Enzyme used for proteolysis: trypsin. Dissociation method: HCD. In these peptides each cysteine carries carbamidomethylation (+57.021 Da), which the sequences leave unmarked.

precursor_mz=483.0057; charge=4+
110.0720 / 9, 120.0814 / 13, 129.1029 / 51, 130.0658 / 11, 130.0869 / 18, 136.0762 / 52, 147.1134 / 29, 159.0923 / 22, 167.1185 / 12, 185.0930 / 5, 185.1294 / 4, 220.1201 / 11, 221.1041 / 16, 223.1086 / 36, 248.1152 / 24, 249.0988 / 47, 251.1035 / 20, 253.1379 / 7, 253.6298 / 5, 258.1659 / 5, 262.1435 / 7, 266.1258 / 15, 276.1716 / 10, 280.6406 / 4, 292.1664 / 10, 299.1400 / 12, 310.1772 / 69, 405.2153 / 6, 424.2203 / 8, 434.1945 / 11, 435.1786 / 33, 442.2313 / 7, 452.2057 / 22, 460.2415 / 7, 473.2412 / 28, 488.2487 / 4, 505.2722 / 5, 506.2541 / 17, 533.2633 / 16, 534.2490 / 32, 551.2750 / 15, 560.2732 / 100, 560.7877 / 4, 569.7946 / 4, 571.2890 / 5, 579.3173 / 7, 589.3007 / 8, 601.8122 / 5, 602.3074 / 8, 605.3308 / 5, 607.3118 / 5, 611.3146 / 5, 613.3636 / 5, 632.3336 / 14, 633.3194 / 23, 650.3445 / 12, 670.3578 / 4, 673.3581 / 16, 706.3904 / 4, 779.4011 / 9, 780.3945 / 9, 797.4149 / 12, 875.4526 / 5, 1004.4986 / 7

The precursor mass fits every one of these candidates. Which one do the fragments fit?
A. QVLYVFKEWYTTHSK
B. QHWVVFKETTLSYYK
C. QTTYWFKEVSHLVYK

Option B. Matched b and y ions: 1 for A, 13 for B and 2 for C.

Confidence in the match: confident
Labelled peaks:
- imm. H, 110.0720
- imm. F, 120.0814
- y(1)-18, 129.1029
- y(1)-17, 130.0869
- imm. Y, 136.0762
- y(1), 147.1134
- imm. W, 159.0923
- internal SY-28, 223.1086
- b(2)-18, 248.1152
- b(2)-17, 249.0988
- internal SY, 251.1035
- b(2), 266.1258
- internal FK, 276.1716
- y(4)^2, 280.6406
- y(2)-18, 292.1664
- y(2), 310.1772
- internal FKE, 405.2153
- b(3)-18, 434.1945
- b(3)-17, 435.1786
- b(3), 452.2057
- internal KETT, 460.2415
- y(3), 473.2412
- b(4)-18, 533.2633
- b(4)-17, 534.2490
- b(4), 551.2750
- y(4), 560.2732
- b(9)-17^2, 569.7946
- b(5)-18, 632.3336
- b(5)-17, 633.3194
- b(5), 650.3445
- y(5), 673.3581
- b(6)-18, 779.4011
- b(6), 797.4149
- y(7), 875.4526
- y(8), 1004.4986